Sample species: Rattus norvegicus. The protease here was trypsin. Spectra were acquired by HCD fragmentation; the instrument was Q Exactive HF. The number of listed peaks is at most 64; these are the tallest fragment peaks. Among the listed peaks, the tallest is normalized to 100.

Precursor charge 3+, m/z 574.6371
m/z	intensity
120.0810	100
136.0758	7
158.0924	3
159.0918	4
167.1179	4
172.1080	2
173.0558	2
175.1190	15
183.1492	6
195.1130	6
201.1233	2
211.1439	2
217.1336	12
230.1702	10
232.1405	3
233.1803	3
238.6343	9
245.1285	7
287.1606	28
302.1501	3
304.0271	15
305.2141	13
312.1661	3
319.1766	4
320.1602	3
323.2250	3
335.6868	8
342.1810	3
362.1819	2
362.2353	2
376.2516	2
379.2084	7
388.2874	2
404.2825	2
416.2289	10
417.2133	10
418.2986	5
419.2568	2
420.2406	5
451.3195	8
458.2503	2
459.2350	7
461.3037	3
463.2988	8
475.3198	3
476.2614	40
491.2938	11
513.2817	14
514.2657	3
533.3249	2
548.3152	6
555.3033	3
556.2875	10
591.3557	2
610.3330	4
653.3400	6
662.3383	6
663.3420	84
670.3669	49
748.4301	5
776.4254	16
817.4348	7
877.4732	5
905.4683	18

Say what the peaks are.
- y1 +R, 175.1190
- y2 +G, 232.1405
- y3 +F, 379.2084
- y4 +P, 476.2614
- y4++, 238.6343
- y5++ +P, 287.1606
- y6 +P, 670.3669
- y6++, 335.6868
- y7 +F, 817.4348
- b1 +[+304.2071]-W, 491.2938
- b2 +G, 548.3152
- b3 +D, 663.3420
- b4 +I, 776.4254
- b5 +E, 905.4683
- y1-NH3, 158.0924
- y3-NH3, 362.1819
- y4-H2O, 458.2503
- y4-NH3, 459.2350
- y5-NH3, 556.2875
- y6-NH3, 653.3400
- a1, 463.2988
- a4, 748.4301
- a5, 877.4732
- internal PP-CO, 167.1179
- internal GD, 173.0558
- internal PP, 195.1130
- internal FP-CO, 217.1336
- internal FP, 245.1285
- internal PFG, 302.1501
- internal FPP, 342.1810
- F immonium, 120.0810
- W immonium, 159.0918
- intact tag, 305.2141

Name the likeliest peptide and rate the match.
[+304.2071]-WGDIEFPPPFGR
Estimated probability: 99%

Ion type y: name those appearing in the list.
y1, y2, y3, y4, y5, y6 and y7.

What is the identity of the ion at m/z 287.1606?
The signal at m/z 287.1606 corresponds to y5++, namely the last 5 residues (PPFGR), charge 2+.

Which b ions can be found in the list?
b1, b2, b3, b4 and b5.